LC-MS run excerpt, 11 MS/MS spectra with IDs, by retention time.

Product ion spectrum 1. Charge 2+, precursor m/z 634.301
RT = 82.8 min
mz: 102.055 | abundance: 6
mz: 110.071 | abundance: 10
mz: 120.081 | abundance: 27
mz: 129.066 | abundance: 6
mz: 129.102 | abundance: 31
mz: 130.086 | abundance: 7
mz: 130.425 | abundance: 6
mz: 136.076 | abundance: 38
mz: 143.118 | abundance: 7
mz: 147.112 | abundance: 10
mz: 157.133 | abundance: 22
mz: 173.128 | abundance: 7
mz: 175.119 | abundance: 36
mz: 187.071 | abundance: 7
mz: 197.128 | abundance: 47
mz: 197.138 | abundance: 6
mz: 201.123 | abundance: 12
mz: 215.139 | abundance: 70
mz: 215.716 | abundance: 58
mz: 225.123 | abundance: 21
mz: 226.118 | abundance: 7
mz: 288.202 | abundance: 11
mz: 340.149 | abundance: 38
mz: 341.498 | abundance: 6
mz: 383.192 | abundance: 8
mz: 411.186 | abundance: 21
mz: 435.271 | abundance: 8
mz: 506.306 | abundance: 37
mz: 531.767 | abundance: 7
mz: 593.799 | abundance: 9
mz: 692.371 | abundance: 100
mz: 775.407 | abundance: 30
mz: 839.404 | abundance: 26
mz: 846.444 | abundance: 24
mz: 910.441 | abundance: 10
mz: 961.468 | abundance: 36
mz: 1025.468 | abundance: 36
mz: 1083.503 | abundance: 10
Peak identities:
175.119  y1
288.202  y2
435.271  y3
506.306  y4
692.371  y6
839.404  y7
910.441  y8
1025.468  y9
775.407  y7-CH4SO
846.444  y8-CH4SO
961.468  y9-CH4SO
225.123  b2-H2O
340.149  b3-H2O
411.186  b4-H2O
102.055  a1
215.139  a2
187.071  internal DA
120.081  Imm-F
Putative IDs:
1) EIDAM[Oxidation]GEAFIR, 99%
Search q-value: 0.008
Precursor neutral mass: 1266.587 Da
Stretches of unproven order: E1-I2, G6-E7

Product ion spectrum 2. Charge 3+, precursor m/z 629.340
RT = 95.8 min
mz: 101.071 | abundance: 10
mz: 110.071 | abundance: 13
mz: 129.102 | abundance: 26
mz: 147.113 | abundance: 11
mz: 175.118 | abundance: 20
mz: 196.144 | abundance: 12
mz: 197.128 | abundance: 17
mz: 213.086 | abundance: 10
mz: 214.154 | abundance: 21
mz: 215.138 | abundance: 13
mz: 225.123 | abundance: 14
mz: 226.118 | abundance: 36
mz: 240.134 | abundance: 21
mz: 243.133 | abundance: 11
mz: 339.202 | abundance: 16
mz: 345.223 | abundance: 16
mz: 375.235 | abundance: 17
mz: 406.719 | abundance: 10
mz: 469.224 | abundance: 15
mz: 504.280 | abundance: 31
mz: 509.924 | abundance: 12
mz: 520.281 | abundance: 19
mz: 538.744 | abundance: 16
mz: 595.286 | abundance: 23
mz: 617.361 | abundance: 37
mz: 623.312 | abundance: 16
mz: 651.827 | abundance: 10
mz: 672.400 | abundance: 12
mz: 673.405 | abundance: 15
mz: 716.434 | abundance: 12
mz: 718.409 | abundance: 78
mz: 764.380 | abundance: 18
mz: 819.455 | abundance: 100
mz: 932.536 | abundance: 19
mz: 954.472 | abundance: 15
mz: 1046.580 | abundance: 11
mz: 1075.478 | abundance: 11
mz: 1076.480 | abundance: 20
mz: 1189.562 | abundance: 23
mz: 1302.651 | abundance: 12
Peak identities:
175.118  y1
375.235  y3
504.280  y4
617.361  y5
718.409  y6
819.455  y7
932.536  y8
1046.580  y9
240.134  b2
954.472  b8
469.224  b8-NH3++
197.128  internal IT-H2O
215.138  internal IT
225.123  internal IE-H2O
243.133  internal IE
101.071  Imm-Q
Putative IDs:
1) [Gln->pyro-Glu]-QKM[Oxidation]DKPLNITTIETVR, 99%
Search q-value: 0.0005
Precursor neutral mass: 1884.998 Da
Stretches of unproven order: Q1-K2, M3-L7, T14-V15

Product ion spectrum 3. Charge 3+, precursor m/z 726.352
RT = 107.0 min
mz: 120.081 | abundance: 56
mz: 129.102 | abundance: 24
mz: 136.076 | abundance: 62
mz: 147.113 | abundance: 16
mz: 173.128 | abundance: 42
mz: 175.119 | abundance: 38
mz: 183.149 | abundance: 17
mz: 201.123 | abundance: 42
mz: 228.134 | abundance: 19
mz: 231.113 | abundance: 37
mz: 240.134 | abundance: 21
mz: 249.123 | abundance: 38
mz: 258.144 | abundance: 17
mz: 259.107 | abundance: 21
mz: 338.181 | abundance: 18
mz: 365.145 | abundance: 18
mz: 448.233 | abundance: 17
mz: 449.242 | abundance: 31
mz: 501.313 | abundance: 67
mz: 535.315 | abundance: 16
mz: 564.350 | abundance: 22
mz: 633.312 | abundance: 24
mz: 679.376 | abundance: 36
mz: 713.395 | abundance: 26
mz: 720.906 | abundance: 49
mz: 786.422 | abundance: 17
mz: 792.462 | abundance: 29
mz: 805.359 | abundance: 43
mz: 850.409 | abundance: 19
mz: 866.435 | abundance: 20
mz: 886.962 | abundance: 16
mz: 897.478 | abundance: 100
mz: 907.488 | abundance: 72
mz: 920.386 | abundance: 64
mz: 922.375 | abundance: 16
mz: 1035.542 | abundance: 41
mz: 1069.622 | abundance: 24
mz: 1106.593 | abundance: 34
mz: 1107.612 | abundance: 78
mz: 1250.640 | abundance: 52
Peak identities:
175.119  y1
501.313  y4
713.395  y6
897.478  y8
449.242  y8++
1107.612  y10
850.409  y15++
365.145  b3
136.076  Imm-Y
Putative IDs:
1) YSNIEMNSMPLPSPDPTKR, 90%
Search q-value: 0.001
Precursor neutral mass: 2176.034 Da
Stretches of unproven order: Y1-N3, E5-M9, P10-L11, P12-S13, P14-D15, P16-K18

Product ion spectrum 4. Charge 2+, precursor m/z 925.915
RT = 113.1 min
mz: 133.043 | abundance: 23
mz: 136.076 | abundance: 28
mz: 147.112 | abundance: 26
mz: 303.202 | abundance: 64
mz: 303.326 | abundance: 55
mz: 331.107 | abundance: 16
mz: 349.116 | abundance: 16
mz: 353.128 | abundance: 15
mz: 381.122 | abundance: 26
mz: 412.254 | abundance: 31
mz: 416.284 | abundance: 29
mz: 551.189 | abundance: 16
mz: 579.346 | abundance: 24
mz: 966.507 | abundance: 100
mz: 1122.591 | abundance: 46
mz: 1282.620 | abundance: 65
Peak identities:
147.112  y1
303.202  y3
416.284  y4
579.346  y5
966.507  y9
1122.591  y11
1282.620  y12
349.116  b3
331.107  b3-H2O
551.189  b5-H2O
381.122  internal C[Carbamidomethyl]GY
133.043  Imm-C(cam)
136.076  Imm-Y
Putative IDs:
1) STC[Carbamidomethyl]GYC[Carbamidomethyl]GVGC[Carbamidomethyl]GLYIGVK, 99%
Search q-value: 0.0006
Precursor neutral mass: 1849.815 Da
Stretches of unproven order: S1-C3, G4-Y5, G7-V8, G9-L12, G15-V16

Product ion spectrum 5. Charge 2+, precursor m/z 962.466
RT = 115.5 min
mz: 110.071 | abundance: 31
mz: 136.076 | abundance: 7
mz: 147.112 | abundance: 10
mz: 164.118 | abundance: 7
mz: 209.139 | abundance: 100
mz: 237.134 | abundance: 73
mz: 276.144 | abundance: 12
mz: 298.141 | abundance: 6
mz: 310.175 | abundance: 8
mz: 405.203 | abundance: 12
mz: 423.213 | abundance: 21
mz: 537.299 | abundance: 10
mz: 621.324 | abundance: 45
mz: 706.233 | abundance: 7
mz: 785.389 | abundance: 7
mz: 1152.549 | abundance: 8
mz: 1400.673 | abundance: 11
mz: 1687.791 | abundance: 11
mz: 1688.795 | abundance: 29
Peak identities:
147.112  y1
310.175  y2
537.299  y4
1152.549  y10
1400.673  y12
1687.791  y14
237.134  b2
423.213  b3
405.203  b3-H2O
209.139  a2
110.071  Imm-H
136.076  Imm-Y
Putative IDs:
1) HVWTTFSADQVDLNYK, 90%
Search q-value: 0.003
Precursor neutral mass: 1922.917 Da
Stretches of unproven order: H1-V2, T5-F6, S7-D12, L13-N14

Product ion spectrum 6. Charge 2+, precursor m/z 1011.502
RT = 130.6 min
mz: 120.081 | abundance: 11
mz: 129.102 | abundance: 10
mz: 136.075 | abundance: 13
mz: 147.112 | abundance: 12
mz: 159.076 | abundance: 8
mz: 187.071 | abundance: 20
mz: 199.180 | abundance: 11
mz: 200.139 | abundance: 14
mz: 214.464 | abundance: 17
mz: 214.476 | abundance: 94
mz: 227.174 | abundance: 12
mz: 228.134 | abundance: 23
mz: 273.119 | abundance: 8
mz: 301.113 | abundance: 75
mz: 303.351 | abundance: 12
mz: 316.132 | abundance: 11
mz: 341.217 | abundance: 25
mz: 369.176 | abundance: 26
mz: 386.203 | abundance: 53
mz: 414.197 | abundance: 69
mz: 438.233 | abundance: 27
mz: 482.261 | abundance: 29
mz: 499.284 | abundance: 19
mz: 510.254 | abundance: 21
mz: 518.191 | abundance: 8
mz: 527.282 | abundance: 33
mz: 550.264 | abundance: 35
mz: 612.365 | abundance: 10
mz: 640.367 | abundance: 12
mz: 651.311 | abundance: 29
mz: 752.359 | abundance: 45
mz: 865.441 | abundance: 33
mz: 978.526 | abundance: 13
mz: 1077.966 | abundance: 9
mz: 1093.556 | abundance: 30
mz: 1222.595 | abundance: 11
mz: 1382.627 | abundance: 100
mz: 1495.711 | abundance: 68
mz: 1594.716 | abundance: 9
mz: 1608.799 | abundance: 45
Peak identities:
147.112  y1
550.264  y6
651.311  y7
752.359  y8
865.441  y9
978.526  y10
1093.556  y11
1222.595  y12
1382.627  y13
1495.711  y14
1608.799  y15
187.071  b2
301.113  b3
414.197  b4
527.282  b5
640.367  b6
129.102  y1-H2O
510.254  b5-NH3
159.076  a2
273.119  a3
386.203  a4
499.284  a5
199.180  internal IL-CO
200.139  internal NI-CO
227.174  internal IL
228.134  internal NI
341.217  internal NIL
518.191  internal IC[Carbamidomethyl]ED
Putative IDs:
1) GENILIC[Carbamidomethyl]EDIITTGGSAMK, 99%
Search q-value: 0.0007
Precursor neutral mass: 2020.989 Da
Stretches of unproven order: G1-E2, G14-M18

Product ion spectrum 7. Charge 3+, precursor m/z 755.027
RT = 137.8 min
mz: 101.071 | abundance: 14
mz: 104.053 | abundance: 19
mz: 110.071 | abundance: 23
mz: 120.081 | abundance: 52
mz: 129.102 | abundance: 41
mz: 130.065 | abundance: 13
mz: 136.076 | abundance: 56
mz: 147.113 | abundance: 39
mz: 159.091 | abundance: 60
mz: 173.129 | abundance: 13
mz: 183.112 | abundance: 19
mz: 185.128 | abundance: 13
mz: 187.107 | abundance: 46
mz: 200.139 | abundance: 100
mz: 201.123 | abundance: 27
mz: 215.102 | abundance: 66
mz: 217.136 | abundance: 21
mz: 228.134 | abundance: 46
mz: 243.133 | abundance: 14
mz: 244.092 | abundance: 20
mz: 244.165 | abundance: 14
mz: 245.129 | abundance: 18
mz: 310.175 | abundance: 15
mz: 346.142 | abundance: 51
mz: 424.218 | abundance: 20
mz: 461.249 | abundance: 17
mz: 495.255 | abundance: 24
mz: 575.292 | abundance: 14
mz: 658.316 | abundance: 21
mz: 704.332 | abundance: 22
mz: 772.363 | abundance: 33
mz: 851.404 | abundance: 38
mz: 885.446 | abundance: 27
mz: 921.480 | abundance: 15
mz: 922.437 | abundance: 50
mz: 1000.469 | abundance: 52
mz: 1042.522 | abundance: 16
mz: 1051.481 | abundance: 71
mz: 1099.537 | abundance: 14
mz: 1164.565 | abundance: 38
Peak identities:
147.113  y1
310.175  y2
424.218  y3
495.255  y4
658.316  y5
772.363  y6
885.446  y7
1000.469  y8
1099.537  y9
228.134  b2
129.102  y1-H2O
200.139  a2
187.107  internal VD-CO
215.102  internal VD
244.092  internal DQ
101.071  Imm-Q
120.081  Imm-F
136.076  Imm-Y
159.091  Imm-W
Putative IDs:
1) NIWTTFSADQVDLNYANYK, 99%
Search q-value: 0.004
Precursor neutral mass: 2262.059 Da
Stretches of unproven order: N1-I2, W3-Q10

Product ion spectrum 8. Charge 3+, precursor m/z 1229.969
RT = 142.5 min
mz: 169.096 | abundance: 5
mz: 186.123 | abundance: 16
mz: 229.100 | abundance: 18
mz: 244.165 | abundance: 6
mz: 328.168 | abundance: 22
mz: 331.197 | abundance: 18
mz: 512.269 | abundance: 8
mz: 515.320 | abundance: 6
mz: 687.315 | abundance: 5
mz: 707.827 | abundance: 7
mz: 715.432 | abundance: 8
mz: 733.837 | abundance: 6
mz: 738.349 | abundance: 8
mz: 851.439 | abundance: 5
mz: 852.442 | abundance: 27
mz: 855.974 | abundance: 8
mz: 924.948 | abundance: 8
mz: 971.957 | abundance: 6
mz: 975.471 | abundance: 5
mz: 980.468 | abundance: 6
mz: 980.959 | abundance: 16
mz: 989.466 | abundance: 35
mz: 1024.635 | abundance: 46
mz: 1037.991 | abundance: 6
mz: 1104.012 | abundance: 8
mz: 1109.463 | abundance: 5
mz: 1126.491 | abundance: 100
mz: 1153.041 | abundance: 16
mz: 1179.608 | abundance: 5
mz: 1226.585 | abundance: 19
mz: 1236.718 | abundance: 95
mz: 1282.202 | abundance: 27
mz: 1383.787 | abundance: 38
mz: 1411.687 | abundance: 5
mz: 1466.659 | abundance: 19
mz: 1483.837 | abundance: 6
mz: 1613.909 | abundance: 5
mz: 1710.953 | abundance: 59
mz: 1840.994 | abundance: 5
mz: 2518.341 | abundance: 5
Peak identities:
244.165  y2
515.320  y5
715.432  y7
1024.635  y10
1236.718  y12
1383.787  y13
1613.909  y15
1710.953  y16
855.974  y16++
738.349  b7
851.439  b8
1126.491  b10
1466.659  b13
733.837  b13++
924.948  b17++
989.466  b18++
1037.991  b19++
1153.041  b21++
1226.585  b22++
1109.463  b10-NH3
980.468  b18-H2O++
980.959  b18-NH3++
186.123  a2
169.096  internal PA
229.100  internal PM
328.168  internal PMV
512.269  internal PATLE
687.315  internal PMVFPD
Putative IDs:
1) NVQTGHTLC[Carbamidomethyl]DPDKPATLEPMVFPDPVISIAVTPK, 90%
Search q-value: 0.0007
Precursor neutral mass: 3686.885 Da
Stretches of unproven order: N1-T7, C9-D10, P11-K13, P14-L17, M20-V21, P23-D24, P25-I27, S28-I29, A30-T32, P33-K34

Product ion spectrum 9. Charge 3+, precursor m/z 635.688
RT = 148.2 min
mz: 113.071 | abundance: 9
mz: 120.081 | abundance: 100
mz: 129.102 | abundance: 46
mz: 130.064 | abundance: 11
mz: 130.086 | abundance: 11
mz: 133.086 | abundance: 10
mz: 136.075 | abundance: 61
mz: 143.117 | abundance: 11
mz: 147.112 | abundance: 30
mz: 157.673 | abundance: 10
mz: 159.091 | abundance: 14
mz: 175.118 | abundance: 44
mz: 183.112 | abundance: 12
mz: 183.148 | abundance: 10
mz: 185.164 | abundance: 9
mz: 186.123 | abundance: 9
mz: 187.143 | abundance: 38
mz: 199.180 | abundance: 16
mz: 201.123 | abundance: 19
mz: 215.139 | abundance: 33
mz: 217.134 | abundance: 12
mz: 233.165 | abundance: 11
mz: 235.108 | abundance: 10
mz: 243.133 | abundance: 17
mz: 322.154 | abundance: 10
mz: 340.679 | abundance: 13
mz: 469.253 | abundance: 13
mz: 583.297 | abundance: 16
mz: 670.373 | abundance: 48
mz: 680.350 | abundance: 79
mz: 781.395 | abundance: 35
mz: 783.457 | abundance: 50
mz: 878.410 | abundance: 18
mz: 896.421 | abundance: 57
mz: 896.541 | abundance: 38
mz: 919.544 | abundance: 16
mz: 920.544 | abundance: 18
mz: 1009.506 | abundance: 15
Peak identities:
175.118  y1
469.253  y3
583.297  y4
680.350  y5
340.679  y5++
781.395  y6
896.421  y7
1009.506  y8
670.373  b6
783.457  b7
896.541  b8
878.410  y7-H2O
215.139  internal EL-CO
243.133  internal EL
120.081  Imm-F
Putative IDs:
1) KIGELEILLDTPNFFR, 99%
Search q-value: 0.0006
Precursor neutral mass: 1904.042 Da
Stretches of unproven order: K1-E6

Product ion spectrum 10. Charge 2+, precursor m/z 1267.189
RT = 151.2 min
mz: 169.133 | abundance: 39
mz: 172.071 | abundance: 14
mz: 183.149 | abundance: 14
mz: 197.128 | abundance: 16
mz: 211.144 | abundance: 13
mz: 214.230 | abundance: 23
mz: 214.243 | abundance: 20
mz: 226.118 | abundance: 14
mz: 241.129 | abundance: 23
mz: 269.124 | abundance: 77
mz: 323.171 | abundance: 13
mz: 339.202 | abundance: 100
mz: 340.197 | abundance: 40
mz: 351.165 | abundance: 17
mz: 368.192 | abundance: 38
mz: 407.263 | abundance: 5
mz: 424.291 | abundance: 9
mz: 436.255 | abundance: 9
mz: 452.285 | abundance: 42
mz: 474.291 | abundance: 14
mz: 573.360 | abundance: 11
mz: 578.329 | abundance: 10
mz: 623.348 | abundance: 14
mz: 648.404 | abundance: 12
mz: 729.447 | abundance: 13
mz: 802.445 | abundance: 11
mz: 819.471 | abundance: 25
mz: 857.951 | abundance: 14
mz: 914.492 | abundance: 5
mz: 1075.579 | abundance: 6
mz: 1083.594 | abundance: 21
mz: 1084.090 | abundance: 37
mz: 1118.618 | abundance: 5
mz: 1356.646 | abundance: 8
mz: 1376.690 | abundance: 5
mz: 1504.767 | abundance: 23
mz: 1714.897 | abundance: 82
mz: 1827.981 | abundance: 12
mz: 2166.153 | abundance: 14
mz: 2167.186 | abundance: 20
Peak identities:
474.291  y4
573.360  y5
729.447  y7
1118.618  y10
1376.690  y12
1504.767  y14
1714.897  y16
857.951  y16++
1827.981  y17
914.492  y17++
1083.594  y20++
172.071  b2
269.124  b3
368.192  b4
578.329  b6
819.471  b8
351.165  b4-NH3
802.445  b8-NH3
241.129  a3
340.197  a4
169.133  internal PV-CO
183.149  internal PI-CO
197.128  internal PV
211.144  internal PI
339.202  internal PIQ
407.263  internal PVPI
452.285  internal PIQL
648.404  internal PVPIQL
1084.090  y20++ isotope
Putative IDs:
1) GNPVPIQLPIGAEENFQGVVDLVK, 99%
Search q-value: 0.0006
Precursor neutral mass: 2532.363 Da
Stretches of unproven order: G1-N2, P5-I6, P9-I10, G11-A12, N15-Q17, G18-V19, D21-K24

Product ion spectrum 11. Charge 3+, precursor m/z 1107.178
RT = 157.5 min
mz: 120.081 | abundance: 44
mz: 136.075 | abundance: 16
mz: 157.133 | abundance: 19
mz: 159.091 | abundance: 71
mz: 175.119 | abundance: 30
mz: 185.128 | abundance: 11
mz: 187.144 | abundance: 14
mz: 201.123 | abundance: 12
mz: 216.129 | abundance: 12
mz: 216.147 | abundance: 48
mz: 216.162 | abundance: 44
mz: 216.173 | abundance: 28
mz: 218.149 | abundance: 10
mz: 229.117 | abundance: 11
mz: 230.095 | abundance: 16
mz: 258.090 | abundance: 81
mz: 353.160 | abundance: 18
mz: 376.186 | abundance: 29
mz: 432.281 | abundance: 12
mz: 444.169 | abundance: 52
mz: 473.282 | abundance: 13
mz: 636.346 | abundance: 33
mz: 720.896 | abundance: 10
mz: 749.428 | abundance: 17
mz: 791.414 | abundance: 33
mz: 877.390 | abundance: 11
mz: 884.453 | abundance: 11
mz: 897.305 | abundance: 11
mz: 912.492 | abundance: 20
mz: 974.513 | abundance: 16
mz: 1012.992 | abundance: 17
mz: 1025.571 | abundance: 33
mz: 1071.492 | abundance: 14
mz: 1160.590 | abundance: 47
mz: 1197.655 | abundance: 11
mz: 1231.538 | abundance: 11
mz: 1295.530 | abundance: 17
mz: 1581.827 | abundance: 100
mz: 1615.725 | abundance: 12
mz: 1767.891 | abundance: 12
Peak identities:
175.119  y1
473.282  y4
636.346  y5
749.428  y6
912.492  y7
1025.571  y8
1197.655  y10
1581.827  y14
791.414  y14++
1767.891  y15
884.453  y15++
1012.992  y17++
897.305  b9
1295.530  b12
1231.538  b12-CH4SO
157.133  internal AL-CO
185.128  internal AL
201.123  internal DL-CO
229.117  internal DL
230.095  internal PC[Carbamidomethyl]-CO
258.090  internal PC[Carbamidomethyl]
444.169  internal PC[Carbamidomethyl]W
136.075  Imm-Y
159.091  Imm-W
Putative IDs:
1) M[Oxidation]SNSAGM[Oxidation]ADLWVPC[Carbamidomethyl]WPGTETALYLYLANR, 90%
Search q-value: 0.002
Precursor neutral mass: 3318.512 Da
Stretches of unproven order: M1-D9, L10-V12, P13-C14, P16-E19, T20-A21, L26-N28

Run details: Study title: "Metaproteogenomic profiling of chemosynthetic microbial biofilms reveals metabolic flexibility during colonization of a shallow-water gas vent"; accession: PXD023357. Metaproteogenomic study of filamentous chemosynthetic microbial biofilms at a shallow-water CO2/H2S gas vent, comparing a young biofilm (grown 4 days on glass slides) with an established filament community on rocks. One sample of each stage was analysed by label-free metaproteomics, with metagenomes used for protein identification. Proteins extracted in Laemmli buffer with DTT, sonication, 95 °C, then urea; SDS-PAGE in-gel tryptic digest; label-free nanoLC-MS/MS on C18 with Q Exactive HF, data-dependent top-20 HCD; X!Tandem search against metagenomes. Experimental condition: organism: microbial mat metagenome (Epsilon- and Gammaproteobacteria); material: filamentous microbial biofilm; setting: shallow-water marine gas vent, about 3 m depth; extract: total protein, Laemmli buffer and urea, in-gel trypsin digest; method: label-free nanoLC-MS/MS, C18, Q Exactive HF, data-dependent acquisition. The sample was digested using trypsin.